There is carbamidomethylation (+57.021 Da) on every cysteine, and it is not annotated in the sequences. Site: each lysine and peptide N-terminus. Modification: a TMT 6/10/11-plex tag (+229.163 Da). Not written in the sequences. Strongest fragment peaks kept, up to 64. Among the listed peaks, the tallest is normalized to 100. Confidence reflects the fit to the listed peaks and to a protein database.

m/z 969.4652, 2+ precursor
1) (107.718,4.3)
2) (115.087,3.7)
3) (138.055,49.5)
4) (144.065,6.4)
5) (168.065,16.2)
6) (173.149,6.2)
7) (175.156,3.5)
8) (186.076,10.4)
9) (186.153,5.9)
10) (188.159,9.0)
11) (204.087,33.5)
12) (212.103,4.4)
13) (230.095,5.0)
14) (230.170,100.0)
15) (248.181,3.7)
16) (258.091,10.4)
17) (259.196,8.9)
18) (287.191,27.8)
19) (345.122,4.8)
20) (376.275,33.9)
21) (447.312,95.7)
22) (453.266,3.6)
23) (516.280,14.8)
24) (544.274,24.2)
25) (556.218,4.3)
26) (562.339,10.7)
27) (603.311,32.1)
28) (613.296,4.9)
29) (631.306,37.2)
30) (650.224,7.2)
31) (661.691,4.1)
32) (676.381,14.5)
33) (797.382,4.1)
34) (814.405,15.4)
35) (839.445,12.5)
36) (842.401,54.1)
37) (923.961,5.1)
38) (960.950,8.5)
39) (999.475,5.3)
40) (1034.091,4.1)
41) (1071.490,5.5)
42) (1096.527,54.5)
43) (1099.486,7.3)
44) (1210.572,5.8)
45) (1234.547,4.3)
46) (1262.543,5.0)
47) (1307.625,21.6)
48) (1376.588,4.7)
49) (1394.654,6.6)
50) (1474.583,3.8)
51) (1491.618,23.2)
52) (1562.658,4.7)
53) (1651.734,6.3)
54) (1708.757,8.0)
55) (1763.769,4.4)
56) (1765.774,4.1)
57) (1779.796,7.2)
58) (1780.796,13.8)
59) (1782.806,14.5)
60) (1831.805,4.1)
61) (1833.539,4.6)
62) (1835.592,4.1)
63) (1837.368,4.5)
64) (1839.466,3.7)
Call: GPCSPNPCYNDAK [firm, 99%]
Chemical formula: C76[13C]8H130N20[15N]2O26S2
Calculated monoisotopic mass: 1936.9177 Da
Share of listed intensity explained: 74%
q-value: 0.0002
Taxon: Mus musculus
Stretches of unproven order: P2-C3
Peak annotations:
cleaved tag 230.170
y2+ 447.312
y7+ 1096.527
b6+ 842.401
b4+ 631.306
y1+ 376.275
a4+ 603.311
b1+ 287.191
b3+ 544.274
b11+ 1491.618
y9+ 1307.625
a6+ 814.405
a3+ 516.280
y4+ 676.381
y5+ 839.445
y3+ 562.339
PC internal 258.091
a1+ 259.196
parent-NH3++ 960.950
b8+ 1099.486
PCYND internal 650.224
y10+ 1394.654
y12+ 1651.734
y8+ 1210.572
a8+ 1071.490
y6+ 999.475
PC-CO internal 230.095
b9+ 1262.543
b4-H2O+ 613.296
PCS internal 345.122
b10+ 1376.588
b12+ 1562.658
PN internal 212.103
a9+ 1234.547
PCSPN internal 556.218
b11-NH3+ 1474.583

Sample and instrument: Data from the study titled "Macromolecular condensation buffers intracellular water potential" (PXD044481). Taxonomy: Mus musculus. Cleaved with trypsin. The mass spectrometer used was Q Exactive, with HCD as the fragmentation method.